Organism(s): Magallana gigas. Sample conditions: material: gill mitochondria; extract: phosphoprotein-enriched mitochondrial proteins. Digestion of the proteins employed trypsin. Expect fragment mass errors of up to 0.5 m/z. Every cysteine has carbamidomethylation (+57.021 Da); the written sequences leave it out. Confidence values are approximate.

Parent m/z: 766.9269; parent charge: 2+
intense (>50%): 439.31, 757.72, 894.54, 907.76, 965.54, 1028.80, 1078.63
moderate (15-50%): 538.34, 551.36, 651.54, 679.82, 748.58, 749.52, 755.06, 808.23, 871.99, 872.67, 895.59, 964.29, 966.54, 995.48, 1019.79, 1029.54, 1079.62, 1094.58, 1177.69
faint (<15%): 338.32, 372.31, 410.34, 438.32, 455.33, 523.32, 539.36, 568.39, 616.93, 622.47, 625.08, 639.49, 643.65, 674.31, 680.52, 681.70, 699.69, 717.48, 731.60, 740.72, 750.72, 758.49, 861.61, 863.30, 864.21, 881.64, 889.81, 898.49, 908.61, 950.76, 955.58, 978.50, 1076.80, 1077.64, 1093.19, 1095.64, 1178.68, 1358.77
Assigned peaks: 439.31: y3 | 538.34: y4 | 651.54: y5 | 894.54: y7 | 965.54: y8 | 1078.63: y9 | 1177.69: y10 | 455.33: b5 | 568.39: b6 | 639.49: b7 | 995.48: b10 | 1094.58: b11 | 1358.77: b13 | 438.32: b5-NH3 | 551.36: b6-NH3 | 622.47: b7-NH3 | 978.50: b10-NH3 | 338.32: y2 or b4-H2O | 757.72: precursor-H2O++ | 539.36: y4 13C | 895.59: y7 13C | 966.54: y8 13C | 1079.62: y9 13C | 1095.64: b11 13C
Assignment: GIGQVLAENIVTYR
Estimated probability: 99%
Formula: C68H113N19O21 | Calculated monoisotopic mass: 1531.8358 Da | Mass error: +2.2 ppm | Bond coverage: 8 of 13 | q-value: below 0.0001 | Species: Magallana gigas | Measured neutral mass: 1531.839 Da | Order taken from the database: G1-Q4, E8-N9, T12-Y13